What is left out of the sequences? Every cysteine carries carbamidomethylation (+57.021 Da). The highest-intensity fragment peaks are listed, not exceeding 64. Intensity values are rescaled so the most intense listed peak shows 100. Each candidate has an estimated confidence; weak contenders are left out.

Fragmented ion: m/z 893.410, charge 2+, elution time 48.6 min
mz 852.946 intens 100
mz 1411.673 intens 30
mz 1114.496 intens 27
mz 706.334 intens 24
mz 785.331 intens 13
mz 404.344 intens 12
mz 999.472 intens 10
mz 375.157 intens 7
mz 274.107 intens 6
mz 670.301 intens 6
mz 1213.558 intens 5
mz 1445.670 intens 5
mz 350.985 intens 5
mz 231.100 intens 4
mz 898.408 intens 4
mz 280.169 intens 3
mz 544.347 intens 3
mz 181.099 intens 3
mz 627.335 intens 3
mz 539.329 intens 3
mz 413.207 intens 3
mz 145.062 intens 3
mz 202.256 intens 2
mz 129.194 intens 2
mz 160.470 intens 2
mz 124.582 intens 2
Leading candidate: SGETPTVDTIDSYMNR
How sure: almost certain, 99%
Next best: nothing close
Mods: none
Protein match: High mobility group protein 20A (HMG20A, Q9NP66)
Position in protein: 304-319
Neutral mass: 1784.805 Da
What each peak is: 670.301 = y5, 785.331 = y6, 898.408 = y7, 999.472 = y8, 1114.496 = y9, 1213.558 = y10, 1411.673 = y12, 706.334 = y12^2, 145.062 = b2, 274.107 = b3, 375.157 = b4, 231.100 = int ET, 413.207 = int PTVD

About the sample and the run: The sample derives from Homo sapiens. The technique used to fragment the peptides was HCD.